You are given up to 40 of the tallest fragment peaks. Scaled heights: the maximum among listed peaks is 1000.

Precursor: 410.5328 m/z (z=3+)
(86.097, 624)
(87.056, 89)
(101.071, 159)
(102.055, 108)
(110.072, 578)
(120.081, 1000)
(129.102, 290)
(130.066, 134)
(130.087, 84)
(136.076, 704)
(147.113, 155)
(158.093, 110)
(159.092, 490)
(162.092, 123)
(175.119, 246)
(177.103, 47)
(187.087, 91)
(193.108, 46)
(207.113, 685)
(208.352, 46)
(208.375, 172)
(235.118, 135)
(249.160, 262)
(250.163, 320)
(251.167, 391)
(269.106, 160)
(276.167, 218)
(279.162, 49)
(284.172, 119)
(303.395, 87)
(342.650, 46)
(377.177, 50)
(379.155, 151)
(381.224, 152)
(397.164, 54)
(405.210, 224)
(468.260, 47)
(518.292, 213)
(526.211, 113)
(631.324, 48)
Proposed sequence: HMQEWLETR 99%
Modified residues: none
Mass error: +8.7 ppm
Matched intensity: 39%
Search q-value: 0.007
Species: Felis catus
Precursor neutral mass: 1228.577 Da
Ion assignments: 175.119 y1, 276.167 y2, 405.210 y3, 518.292 y4, 269.106 b2, 397.164 b3, 526.211 b4, 158.093 y1-17, 379.155 b3-18, 86.097 imm. L/I, 101.071 imm. Q, 102.055 imm. E, 110.072 imm. H, 159.092 imm. W

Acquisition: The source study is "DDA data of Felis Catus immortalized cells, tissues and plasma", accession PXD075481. The sample was sourced from Felis catus. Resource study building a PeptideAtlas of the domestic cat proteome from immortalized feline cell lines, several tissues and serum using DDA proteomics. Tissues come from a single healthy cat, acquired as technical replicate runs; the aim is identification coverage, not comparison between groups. Conditions of this sample: material: brain tissue; health: healthy. Proteolysis was carried out with trypsin. Fragment spectra were generated by HCD and measured on Q Exactive HF.